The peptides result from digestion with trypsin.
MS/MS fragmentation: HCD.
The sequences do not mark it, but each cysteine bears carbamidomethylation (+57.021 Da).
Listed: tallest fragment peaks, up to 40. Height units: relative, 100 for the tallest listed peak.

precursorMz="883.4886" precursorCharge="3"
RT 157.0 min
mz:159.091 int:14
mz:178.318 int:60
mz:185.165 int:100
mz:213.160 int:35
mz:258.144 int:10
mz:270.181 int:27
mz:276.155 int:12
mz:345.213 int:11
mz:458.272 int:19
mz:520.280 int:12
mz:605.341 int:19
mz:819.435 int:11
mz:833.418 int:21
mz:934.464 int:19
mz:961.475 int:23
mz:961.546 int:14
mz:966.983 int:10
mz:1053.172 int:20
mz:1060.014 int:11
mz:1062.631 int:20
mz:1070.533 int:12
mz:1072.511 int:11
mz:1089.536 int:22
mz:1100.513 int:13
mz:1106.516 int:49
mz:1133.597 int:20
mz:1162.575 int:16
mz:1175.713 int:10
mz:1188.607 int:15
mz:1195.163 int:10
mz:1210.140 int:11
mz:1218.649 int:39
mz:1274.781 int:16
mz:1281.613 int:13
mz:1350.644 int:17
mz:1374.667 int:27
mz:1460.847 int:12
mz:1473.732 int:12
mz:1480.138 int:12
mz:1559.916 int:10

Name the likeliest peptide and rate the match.
VIGLSLTGLHALVGEVQQNAQMIEK
Confidence in the match: 99%
Lower-ranked matches: nothing close

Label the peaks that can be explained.
ion	m/z
y2	276.155
y4	520.280
y7	833.418
y8	961.475
y9	1089.536
y10	1188.607
y12	1374.667
y13	1473.732
y21²⁺	1133.597
y23²⁺	1218.649
b2	213.160
b3	270.181
b11	1062.631
b12	1175.713
b13	1274.781
b15	1460.847
b16	1559.916
y2-H2O	258.144
y9-NH3	1072.511
y23-NH3²⁺	1210.140
a2	185.165
Apparently also in the isolation window: GWLEPMKDLPASYDLDDVFPSVR (3+, m/z 884.10): y4 458.272, y5 605.341, y7 819.435, y8 934.464, b9 1070.533, y10 1162.575